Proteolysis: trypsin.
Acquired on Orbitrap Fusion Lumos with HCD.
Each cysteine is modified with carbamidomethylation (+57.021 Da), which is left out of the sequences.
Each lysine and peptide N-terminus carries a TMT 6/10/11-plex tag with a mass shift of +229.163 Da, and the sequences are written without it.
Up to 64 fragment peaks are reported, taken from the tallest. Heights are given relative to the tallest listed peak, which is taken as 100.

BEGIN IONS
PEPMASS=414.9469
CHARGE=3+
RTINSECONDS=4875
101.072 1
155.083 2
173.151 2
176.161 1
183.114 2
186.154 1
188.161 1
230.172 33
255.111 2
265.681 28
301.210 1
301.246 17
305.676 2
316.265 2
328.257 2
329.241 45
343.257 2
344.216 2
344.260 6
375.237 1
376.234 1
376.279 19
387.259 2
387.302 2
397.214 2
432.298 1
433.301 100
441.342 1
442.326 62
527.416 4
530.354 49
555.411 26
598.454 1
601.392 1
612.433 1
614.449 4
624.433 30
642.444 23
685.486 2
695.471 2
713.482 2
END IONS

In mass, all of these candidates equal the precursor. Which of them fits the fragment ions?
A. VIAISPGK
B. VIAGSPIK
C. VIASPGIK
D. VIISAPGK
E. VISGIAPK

Candidate D. b and y ion matches: 7 for A, 3 for B, 3 for C, 10 for D and 3 for E.

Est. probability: 99%
Marked peaks: 376.279 (y1) | 433.301 (y2) | 530.354 (y3) | 265.681 (y3^2) | 601.392 (y4) | 329.241 (b1) | 442.326 (b2) | 555.411 (b3) | 642.444 (b4) | 713.482 (b5) | 624.433 (b4-18) | 695.471 (b5-18) | 301.246 (a1) | 527.416 (a3) | 614.449 (a4) | 685.486 (a5) | 155.083 (internal-PG) | 230.172 (intact tag)